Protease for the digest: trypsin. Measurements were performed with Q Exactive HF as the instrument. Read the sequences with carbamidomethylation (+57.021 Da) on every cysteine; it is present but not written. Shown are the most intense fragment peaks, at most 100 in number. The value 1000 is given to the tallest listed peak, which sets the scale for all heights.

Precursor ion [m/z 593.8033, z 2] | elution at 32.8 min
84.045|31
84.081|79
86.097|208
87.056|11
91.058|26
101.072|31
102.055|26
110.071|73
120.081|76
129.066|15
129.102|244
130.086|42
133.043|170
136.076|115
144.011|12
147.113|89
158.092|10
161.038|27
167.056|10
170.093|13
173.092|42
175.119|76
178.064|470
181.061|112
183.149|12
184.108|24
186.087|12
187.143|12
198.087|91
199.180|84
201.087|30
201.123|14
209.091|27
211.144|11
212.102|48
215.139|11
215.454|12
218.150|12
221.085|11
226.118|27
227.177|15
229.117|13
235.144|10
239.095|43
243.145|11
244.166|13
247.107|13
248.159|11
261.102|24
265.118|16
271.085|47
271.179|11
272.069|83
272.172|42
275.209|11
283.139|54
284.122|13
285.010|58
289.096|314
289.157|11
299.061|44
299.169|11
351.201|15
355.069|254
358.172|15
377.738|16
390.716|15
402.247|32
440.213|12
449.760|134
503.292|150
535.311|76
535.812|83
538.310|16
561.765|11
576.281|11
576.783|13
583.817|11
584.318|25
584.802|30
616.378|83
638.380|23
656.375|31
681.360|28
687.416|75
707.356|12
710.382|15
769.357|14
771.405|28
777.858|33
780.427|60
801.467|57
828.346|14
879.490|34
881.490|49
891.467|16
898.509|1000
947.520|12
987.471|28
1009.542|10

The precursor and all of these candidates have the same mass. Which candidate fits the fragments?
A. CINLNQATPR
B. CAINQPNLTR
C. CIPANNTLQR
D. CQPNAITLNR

D - CQPNAITLNR.

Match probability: 0.99
Annotated peaks:
mz,ion
84.045,immonium Q-NH3
86.097,immonium L/I
87.056,immonium N
101.072,immonium Q
133.043,a1
158.092,y1-NH3
175.119,y1
184.108,internal PN-CO
186.087,internal NA
187.143,internal IT-CO
212.102,internal PN
215.139,internal IT
226.118,internal QP
261.102,a2
271.085,b2-H2O
272.069,b2-NH3
283.139,internal PNA
289.096,b2
289.157,y2
299.169,internal NAI
402.247,y3
449.760,y8++
503.292,y4
584.802,p-H2O++
616.378,y5
687.416,y6
801.467,y7
881.490,y8-NH3
898.509,y8
1009.542,y9-NH3